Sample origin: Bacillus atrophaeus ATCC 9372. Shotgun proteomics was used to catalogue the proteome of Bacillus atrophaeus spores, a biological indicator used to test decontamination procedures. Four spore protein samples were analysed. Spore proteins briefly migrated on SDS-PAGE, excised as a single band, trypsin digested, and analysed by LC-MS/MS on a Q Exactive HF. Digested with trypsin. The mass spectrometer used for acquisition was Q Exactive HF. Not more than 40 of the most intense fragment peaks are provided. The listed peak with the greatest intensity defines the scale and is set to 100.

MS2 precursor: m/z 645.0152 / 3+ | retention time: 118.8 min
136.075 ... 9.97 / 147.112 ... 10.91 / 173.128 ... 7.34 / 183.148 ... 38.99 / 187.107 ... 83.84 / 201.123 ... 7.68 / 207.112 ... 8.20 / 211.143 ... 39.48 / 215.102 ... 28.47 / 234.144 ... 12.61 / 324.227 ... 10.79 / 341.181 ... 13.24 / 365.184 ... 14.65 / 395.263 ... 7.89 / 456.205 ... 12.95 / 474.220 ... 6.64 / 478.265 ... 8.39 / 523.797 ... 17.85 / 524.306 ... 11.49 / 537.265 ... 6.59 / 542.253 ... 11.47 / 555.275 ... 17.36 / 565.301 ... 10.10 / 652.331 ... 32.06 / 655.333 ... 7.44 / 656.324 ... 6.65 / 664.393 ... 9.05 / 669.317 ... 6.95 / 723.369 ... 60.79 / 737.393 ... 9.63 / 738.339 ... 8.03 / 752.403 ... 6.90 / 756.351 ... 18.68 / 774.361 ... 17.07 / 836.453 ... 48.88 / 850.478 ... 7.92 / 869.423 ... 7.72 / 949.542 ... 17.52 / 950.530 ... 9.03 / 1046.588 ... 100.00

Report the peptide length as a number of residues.
19 residues long.

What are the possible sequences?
{"DVTGTVNSIPLIASSIMSK": 0.99}

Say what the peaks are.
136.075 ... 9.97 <unknown> / 147.112 ... 10.91 <y1+> / 173.128 ... 7.34 <int(VT-CO)> / 183.148 ... 38.99 <int(IP-CO)> / 187.107 ... 83.84 <a2+> / 201.123 ... 7.68 <int(VT)> / 207.112 ... 8.20 <unknown> / 211.143 ... 39.48 <int(IP)> / 215.102 ... 28.47 <b2+> / 234.144 ... 12.61 <y2+> / 324.227 ... 10.79 <int(IPL)> / 341.181 ... 13.24 <unknown> / 365.184 ... 14.65 <y3+> / 395.263 ... 7.89 <int(PLIA)> / 456.205 ... 12.95 <b5-H2O+> / 474.220 ... 6.64 <b5+> / 478.265 ... 8.39 <y4+> / 523.797 ... 17.85 <y10++> / 524.306 ... 11.49 <unknown> / 537.265 ... 6.59 <unknown> / 542.253 ... 11.47 <unknown> / 555.275 ... 17.36 <b6-H2O+> / 565.301 ... 10.10 <y5+> / 652.331 ... 32.06 <y6+> / 655.333 ... 7.44 <unknown> / 656.324 ... 6.65 <unknown> / 664.393 ... 9.05 <unknown> / 669.317 ... 6.95 <b7-H2O+> / 723.369 ... 60.79 <y7+> / 737.393 ... 9.63 <unknown> / 738.339 ... 8.03 <unknown> / 752.403 ... 6.90 <unknown> / 756.351 ... 18.68 <b8-H2O+> / 774.361 ... 17.07 <b8+> / 836.453 ... 48.88 <y8+> / 850.478 ... 7.92 <unknown> / 869.423 ... 7.72 <unknown> / 949.542 ... 17.52 <y9+> / 950.530 ... 9.03 <unknown> / 1046.588 ... 100.00 <y10+>

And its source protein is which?
Pyrimidine-nucleoside phosphorylase (BATR1942_17740, A0ABM5M2R0), residues 169 to 187.

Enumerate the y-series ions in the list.
y1, y2, y3, y4, y5, y6, y7, y8, y9 and y10.

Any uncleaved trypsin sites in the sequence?
Count: 0.